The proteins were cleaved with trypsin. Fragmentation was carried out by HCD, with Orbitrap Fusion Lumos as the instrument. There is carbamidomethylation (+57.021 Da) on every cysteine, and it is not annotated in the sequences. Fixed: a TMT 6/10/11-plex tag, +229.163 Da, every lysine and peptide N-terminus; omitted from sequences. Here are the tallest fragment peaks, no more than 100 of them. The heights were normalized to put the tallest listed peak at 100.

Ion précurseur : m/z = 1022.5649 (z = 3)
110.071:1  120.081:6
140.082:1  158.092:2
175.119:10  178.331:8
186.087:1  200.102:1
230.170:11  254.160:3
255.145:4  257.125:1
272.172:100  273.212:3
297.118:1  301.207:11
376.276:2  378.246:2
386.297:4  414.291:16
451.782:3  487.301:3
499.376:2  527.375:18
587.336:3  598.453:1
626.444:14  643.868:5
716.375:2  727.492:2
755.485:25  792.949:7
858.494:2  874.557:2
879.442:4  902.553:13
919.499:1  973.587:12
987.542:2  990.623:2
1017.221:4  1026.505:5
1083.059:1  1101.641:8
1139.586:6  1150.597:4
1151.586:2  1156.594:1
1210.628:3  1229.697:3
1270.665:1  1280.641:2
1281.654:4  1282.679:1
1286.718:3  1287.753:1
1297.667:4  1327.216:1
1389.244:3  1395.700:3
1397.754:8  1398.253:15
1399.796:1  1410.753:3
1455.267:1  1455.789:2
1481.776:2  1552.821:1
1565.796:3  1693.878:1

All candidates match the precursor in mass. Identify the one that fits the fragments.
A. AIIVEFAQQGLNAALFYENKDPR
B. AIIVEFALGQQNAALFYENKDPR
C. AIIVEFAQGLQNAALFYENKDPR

Select A (AIIVEFAQQGLNAALFYENKDPR). b and y ions that find a matching peak: 21 for A, 18 for B and 19 for C.

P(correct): 0.99
Peak labels:
120.081: Imm-F
158.092: y1-NH3
175.119: y1
186.087: int. QG
200.102: int. AQ
230.170: cleaved tag
254.160: y2-H2O
255.145: y2-NH3
257.125: int. QQ
272.172: y2
273.212: a1
301.207: b1
386.297: a2
414.291: b2
499.376: a3
527.375: b3
587.336: int. NKD
626.444: b4
716.375: int. ENKD
727.492: a5
755.485: b5
858.494: y5
874.557: a6
902.553: b6
973.587: b7
987.542: y6
1101.641: b8
1150.597: y7
1229.697: b9
1280.641: y8-NH3
1286.718: b10
1297.667: y8
1389.244: b21-NH3++
1397.754: b21++
1398.253: b21++ M+1
1399.796: b11
1410.753: y9
1481.776: y10
1552.821: y11